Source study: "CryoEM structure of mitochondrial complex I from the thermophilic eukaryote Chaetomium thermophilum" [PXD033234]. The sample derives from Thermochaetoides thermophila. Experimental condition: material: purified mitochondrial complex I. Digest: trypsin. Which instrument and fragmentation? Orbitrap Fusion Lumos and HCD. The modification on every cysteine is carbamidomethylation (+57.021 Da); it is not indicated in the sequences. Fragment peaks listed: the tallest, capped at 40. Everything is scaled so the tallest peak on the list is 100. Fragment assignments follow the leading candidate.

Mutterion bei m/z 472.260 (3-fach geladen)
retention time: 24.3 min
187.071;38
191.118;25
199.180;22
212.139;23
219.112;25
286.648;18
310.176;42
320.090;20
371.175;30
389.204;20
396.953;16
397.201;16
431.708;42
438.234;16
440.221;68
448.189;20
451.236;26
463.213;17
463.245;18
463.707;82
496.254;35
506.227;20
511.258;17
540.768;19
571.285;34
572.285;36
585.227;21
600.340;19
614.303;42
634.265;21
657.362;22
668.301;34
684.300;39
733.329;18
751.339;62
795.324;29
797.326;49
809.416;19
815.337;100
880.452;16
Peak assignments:
600.340  y(12) 2+
657.362  y(13) 2+
Candidate peptides: {"TNLRPSSSPSGAIK": 0.60, "another sequence or form": 0.40}
Observed mass: 1413.758 Da
Probably co-isolated: KM[Oxidation]GDWYK (2+, m/z 472.22): y(2) 310.176, b(4) 448.189, y(3) 496.254, b(5) 634.265, y(5) 668.301, b(6) 797.326, y(6) 815.337